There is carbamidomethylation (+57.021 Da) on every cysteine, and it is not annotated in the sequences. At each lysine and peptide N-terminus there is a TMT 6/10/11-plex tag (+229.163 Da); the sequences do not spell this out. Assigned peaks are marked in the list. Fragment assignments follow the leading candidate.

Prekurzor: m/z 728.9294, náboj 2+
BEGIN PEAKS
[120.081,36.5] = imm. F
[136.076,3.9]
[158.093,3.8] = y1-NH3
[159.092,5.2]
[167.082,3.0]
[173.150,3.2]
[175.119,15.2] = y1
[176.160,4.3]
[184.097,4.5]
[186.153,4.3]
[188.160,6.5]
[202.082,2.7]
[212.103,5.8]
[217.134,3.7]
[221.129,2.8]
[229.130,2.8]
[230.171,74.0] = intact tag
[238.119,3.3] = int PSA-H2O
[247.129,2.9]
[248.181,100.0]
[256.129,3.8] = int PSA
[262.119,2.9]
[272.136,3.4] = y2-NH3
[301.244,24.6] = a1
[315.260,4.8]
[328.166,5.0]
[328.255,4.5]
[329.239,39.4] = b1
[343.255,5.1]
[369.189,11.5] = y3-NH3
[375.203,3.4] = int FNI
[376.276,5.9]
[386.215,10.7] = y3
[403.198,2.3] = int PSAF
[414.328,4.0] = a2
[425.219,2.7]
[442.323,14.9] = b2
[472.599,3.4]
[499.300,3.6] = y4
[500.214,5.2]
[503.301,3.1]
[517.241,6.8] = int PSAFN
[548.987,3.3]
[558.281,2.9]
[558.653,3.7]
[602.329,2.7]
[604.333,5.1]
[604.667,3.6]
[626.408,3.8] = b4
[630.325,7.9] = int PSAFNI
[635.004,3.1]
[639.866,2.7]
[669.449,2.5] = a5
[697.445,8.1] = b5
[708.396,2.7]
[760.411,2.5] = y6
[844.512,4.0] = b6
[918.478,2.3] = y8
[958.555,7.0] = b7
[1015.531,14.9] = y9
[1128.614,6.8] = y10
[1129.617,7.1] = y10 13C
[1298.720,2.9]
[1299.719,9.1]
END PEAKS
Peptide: VLPSAFNIPNR
Match confidence: high, 99%
Alternatives: n/a
Theoretical neutral mass: 1455.8401 Da
Explained intensity: 58%
Cleavages seen: 9 of 10
From protein: DmX-like protein 2 (Dmxl2, Q8BPN8)
Location: 3017-3027
Taxon: Mus musculus
Neutral mass: 1455.844 Da
Stretches of unproven order: P9-N10

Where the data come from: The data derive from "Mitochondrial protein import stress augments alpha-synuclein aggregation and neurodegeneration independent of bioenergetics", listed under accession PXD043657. The biological material was derived from Mus musculus. The sample: material: spinal cord, Triton X-100 insoluble fraction; extract: 0.5% Triton X-100 insoluble fraction. Proteolysis was carried out with trypsin. Instrument = Orbitrap Fusion Lumos.